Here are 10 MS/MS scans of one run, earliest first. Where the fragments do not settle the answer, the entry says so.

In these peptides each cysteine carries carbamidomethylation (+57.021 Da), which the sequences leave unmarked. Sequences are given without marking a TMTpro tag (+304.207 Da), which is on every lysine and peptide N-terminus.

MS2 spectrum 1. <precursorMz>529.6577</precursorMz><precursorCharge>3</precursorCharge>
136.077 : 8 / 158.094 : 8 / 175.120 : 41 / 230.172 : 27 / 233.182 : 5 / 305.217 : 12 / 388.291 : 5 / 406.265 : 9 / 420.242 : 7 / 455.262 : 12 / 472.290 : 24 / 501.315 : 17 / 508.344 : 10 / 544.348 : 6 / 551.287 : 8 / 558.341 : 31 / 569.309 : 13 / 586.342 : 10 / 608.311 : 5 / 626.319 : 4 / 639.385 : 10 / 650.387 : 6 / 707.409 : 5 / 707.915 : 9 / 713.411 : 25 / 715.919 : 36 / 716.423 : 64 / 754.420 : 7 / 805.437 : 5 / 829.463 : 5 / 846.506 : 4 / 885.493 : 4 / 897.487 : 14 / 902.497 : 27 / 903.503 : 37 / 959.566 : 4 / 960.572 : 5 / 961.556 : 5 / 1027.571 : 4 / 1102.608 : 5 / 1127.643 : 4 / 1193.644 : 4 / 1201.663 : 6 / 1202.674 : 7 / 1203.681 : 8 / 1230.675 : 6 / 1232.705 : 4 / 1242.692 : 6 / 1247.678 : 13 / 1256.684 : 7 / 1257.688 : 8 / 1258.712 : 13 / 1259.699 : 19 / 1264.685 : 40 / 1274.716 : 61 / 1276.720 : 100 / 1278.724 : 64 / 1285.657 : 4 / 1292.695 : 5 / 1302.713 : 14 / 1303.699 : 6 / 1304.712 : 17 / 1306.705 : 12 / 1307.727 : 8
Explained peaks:
immonium Y	136.08
y(1)-NH3	158.09
y(1)	175.12
whole tag	305.22
b(1)	406.27
y(4)-NH3	455.26
y(4)	472.29
b(3)++	501.32
b(4)++	558.34
y(5)-NH3	569.31
b(6)++	650.39
Match: TYKNPSLR [98%]

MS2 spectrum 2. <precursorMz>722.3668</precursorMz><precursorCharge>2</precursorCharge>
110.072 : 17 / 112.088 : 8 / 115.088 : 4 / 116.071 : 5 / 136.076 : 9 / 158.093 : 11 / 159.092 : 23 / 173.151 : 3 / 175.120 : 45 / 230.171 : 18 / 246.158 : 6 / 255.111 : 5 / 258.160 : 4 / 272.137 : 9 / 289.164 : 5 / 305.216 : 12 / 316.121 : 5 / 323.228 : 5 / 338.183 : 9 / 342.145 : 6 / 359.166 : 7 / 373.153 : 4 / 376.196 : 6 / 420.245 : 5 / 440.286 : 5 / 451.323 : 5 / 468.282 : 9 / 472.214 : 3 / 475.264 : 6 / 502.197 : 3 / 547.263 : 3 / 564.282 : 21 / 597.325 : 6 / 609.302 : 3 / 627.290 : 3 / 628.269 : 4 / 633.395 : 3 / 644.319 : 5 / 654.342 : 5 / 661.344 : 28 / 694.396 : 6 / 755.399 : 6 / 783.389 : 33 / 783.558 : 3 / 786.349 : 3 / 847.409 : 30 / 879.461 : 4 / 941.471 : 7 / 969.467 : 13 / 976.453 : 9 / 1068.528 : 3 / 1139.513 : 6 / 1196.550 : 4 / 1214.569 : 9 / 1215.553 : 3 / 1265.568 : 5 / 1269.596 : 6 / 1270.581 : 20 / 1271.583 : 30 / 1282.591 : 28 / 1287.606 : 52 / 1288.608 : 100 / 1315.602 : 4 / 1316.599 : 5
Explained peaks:
immonium R-NH3	112.09
immonium Y	136.08
y(1)-NH3	158.09
immonium W	159.09
y(1)	175.12
y(2)-NH3	272.14
y(2)	289.16
whole tag	305.22
y(3)-NH3	359.17
internal GEW	373.15
y(3)	376.20
a(1)	440.29
b(1)	468.28
y(4)	475.26
internal EGEW	502.20
b(2)	597.33
y(5)-NH3	644.32
b(3)	654.34
y(5)	661.34
b(4)	783.39
y(7)	847.41
a(5)	941.47
b(5)	969.47
y(8)	976.45
b(6)	1068.53
Match: YEGEWVSNR [99%]

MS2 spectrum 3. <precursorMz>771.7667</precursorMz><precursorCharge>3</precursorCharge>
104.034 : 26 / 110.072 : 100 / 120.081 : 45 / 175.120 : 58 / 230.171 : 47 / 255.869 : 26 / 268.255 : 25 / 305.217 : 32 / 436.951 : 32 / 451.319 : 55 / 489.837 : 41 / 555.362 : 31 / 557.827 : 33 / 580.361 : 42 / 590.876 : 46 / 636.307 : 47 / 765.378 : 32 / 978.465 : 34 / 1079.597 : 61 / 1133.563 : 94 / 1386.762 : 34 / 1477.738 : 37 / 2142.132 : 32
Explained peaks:
immonium F	120.08
y(1)	175.12
whole tag	305.22
b(4)++	489.84
b(5)++	555.36
b(6)++	590.88
y(5)	636.31
y(10)	1133.56
y(14)	1477.74
Match: KVAAMAPVTAEGFQER [90%]

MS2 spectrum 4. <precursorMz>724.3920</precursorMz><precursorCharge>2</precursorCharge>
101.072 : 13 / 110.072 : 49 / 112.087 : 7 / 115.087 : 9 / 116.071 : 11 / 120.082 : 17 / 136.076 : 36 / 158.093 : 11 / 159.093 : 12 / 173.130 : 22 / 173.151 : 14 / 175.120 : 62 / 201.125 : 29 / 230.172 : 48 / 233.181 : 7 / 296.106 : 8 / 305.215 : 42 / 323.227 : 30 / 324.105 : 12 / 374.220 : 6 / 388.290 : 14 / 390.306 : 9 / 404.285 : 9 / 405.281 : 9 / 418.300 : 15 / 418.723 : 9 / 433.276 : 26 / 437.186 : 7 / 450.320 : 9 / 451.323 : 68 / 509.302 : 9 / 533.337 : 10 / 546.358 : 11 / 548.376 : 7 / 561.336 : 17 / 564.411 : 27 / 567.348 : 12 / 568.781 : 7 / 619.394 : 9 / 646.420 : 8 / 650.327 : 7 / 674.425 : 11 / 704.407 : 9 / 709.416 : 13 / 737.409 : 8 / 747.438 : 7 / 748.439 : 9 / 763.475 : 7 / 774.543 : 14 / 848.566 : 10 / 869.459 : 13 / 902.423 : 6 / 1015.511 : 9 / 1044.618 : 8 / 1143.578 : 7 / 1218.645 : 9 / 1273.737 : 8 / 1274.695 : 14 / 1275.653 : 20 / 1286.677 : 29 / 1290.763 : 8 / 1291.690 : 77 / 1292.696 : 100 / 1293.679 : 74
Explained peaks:
immonium Q	101.07
immonium R-NH3	112.09
immonium Y	136.08
y(1)-NH3	158.09
y(1)	175.12
whole tag	305.22
a(1)	405.28
b(1)	433.28
b(2)	546.36
b(3)	709.42
b(4)	869.46
y(6)	902.42
y(7)	1015.51
Match: QIYCYLQR [98%]

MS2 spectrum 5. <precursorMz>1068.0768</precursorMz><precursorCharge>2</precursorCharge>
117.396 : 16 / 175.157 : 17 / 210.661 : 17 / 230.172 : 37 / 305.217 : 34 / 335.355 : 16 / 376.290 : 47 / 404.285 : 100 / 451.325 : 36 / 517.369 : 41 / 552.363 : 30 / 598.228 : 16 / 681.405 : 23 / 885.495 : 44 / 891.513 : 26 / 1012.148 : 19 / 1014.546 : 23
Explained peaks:
whole tag	305.22
a(1)	376.29
b(1)	404.29
y(1)	451.33
b(2)	517.37
y(2)	552.36
y(3)	681.41
y(5)	885.50
b(6)	891.51
y(6)	1014.55
Match: VLGTSETEEGFETK [99%]

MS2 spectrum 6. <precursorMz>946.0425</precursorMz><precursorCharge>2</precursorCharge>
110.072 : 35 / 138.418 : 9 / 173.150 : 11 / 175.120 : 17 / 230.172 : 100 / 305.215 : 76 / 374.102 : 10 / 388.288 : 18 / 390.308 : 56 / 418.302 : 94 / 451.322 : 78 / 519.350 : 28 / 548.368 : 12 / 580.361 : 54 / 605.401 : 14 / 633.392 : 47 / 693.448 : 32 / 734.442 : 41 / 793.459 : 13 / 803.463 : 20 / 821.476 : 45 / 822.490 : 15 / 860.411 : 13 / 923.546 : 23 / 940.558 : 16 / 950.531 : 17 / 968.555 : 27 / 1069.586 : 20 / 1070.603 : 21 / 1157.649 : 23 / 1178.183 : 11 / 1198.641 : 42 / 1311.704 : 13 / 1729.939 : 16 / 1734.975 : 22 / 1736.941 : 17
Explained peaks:
whole tag	305.22
a(1)	390.31
b(1)	418.30
y(1)	451.32
b(2)	519.35
y(2)	580.36
a(3)	605.40
b(3)	633.39
y(3)	693.45
b(4)	734.44
b(5)-H2O	803.46
b(5)	821.48
y(4)	822.49
y(5)	923.55
b(6)-H2O	950.53
b(6)	968.56
b(7)	1069.59
y(6)	1070.60
y(7)	1157.65
b(8)	1198.64
b(9)	1311.70
Match: LTNTSFTEIEK [99%]

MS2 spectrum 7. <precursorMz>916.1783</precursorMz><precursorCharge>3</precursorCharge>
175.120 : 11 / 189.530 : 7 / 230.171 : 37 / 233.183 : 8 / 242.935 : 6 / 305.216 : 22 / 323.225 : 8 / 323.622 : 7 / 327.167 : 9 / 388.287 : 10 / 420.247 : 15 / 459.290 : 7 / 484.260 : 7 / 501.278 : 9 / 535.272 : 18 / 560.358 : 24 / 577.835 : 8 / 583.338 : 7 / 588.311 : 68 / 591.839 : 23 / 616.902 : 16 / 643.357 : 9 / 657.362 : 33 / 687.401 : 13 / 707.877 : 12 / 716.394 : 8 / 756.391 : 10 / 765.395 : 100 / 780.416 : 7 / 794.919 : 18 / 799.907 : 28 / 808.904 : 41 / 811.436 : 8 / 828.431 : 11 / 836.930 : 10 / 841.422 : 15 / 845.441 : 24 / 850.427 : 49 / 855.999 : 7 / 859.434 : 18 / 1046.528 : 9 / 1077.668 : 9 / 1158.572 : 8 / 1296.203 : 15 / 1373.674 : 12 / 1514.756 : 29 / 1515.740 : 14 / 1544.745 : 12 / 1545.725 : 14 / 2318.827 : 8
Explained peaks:
y(1)	175.12
whole tag	305.22
internal PQT	327.17
b(2)	459.29
y(4)-NH3	484.26
y(4)	501.28
b(5)++	560.36
y(5)	588.31
b(6)++	616.90
b(4)	687.40
y(9)	1046.53
y(13)	1514.76
Match: PGIDKLPIEETLEDSPQTR [90%]

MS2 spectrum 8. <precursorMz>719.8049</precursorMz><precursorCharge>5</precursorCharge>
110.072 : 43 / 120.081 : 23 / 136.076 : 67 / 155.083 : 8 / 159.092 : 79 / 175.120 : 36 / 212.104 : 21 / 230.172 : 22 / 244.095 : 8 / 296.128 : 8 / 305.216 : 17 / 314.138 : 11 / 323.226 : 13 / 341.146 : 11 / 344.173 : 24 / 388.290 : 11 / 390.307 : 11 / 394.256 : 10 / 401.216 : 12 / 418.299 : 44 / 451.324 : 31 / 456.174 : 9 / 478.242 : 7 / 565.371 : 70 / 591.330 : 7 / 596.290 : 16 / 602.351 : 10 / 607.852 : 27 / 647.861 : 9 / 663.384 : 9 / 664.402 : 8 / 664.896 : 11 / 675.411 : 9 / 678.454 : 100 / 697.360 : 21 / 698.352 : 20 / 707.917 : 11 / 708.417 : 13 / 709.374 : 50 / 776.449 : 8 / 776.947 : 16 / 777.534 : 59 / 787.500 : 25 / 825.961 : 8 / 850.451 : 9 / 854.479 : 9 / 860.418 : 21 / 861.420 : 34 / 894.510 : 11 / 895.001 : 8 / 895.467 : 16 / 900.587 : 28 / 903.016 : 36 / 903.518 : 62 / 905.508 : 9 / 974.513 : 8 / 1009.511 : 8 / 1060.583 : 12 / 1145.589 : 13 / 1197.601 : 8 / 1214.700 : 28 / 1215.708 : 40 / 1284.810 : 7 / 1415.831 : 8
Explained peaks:
immonium H	110.07
immonium F	120.08
internal PG	155.08
immonium W	159.09
y(1)	175.12
internal PN	212.10
internal NE	244.10
whole tag	305.22
internal PNE	341.15
a(1)	390.31
y(3)	401.22
b(1)	418.30
internal PNED	456.17
internal PGVHS	478.24
b(2)	565.37
internal PGVHSL	591.33
y(13)+++	602.35
y(7)++	607.85
y(8)++	664.40
b(3)	678.45
y(9)++	707.92
y(9)++ iso1	708.42
y(10)++	776.45
b(4)	777.53
y(11)++	825.96
y(12)++	854.48
y(13)-NH3++	894.51
y(13)++	903.02
y(13)++ iso1	903.52
y(7)	1214.70
y(7) iso1	1215.71
Match: IFLVLGTPNEDTWPGVHSLPHFKPER [99%]

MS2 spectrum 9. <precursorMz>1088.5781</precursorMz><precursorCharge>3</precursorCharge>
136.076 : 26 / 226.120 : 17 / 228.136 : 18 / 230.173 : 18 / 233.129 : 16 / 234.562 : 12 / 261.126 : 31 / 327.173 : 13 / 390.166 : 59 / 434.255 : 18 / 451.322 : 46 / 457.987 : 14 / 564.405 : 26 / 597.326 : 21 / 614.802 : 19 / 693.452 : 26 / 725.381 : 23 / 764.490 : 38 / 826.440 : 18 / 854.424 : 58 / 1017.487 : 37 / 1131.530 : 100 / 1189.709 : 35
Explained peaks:
immonium Y	136.08
internal PGA	226.12
internal LN	228.14
internal PY-CO	233.13
internal PY	261.13
internal PYE	390.17
b(1)	434.26
y(1)	451.32
y(2)	564.41
b(2)	597.33
y(3)	693.45
b(3)	725.38
y(4)	764.49
b(4)	854.42
b(5)	1017.49
b(6)	1131.53
y(9)	1189.71
Match: EYQEYNPYEVLNLDPGATVAEIK [99%]

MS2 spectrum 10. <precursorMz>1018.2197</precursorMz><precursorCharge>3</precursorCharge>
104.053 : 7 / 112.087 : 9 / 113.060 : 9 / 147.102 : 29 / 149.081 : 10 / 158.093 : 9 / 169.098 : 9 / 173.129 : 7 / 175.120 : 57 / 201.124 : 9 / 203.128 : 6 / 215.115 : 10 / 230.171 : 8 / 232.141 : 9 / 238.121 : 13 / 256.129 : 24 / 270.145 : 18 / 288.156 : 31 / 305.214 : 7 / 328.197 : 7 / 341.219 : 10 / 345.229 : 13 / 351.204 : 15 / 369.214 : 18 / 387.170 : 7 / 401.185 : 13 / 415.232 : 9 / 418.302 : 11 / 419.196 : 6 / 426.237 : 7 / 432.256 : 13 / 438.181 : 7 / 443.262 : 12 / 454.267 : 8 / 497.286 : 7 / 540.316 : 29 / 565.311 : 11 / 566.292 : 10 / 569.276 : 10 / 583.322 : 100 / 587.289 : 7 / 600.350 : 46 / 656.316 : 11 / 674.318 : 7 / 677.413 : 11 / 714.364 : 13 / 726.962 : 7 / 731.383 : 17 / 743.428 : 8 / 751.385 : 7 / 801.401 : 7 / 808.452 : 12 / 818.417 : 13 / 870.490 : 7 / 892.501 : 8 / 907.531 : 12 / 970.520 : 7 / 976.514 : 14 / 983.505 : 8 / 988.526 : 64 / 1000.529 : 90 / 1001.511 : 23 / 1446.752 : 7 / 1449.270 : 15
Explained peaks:
immonium M	104.05
immonium R-NH3	112.09
y(1)-NH3	158.09
y(1)	175.12
whole tag	305.21
y(4)	497.29
b(4)	677.41
b(5)	808.45
b(6)	907.53
y(18)-NH3++	983.51
Match: SATLMVYEDVVQIVSGFQGARPQPR [60%]

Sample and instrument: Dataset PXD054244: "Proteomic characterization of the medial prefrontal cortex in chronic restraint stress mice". In terms of species, the sample is from Mus musculus. Experimental condition: material: medial prefrontal cortex. The peptides result from digestion with trypsin. Acquired on Orbitrap Fusion Lumos.